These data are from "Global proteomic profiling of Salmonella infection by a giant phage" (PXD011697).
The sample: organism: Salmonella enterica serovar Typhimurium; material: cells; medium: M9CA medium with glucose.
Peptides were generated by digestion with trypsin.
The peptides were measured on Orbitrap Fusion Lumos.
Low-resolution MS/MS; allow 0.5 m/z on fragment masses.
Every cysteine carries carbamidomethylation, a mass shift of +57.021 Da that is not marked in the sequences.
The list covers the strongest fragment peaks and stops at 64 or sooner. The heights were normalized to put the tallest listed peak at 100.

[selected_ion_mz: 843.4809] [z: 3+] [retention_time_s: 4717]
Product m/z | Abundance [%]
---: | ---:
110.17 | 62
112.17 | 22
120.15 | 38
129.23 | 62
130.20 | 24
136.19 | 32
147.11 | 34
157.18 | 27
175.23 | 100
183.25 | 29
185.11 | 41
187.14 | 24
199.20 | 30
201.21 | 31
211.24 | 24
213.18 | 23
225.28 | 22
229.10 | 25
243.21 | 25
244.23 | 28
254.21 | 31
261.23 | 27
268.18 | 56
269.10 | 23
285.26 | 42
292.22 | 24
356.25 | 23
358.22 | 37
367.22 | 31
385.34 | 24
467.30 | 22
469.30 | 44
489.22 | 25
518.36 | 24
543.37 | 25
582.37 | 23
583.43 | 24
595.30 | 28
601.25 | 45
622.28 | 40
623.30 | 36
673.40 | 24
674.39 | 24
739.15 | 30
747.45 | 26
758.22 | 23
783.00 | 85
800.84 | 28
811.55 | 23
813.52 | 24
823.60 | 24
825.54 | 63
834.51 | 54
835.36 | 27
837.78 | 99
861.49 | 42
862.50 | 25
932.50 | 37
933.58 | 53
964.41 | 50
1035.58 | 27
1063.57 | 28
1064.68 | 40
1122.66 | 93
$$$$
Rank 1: KRPLLQVEAPPREVLEALANER, probability 90%
Mods: none | Elemental formula: C111H190N34O33 | Calculated monoisotopic mass: 2527.4235 Da | Bonds covered: 7 of 21 | Observed mass: 2527.421 Da | Residues whose order the peaks leave open: K1-R2, P3-E8, P10-E13, V14-E16, A17-L18, A19-E21
Labelled peaks: 175.23 (y1) | 489.22 (y4) | 673.40 (y6) | 747.45 (y13++) | 783.00 (y14++) | 1122.66 (y20++) | 285.26 (b2) | 1035.58 (b9) | 518.36 (b9++) | 758.22 (b13++) | 157.18 (y1-H2O) | 467.30 (a4) | 964.41 (b17++ or b8) | 837.78 (p-H2O+++)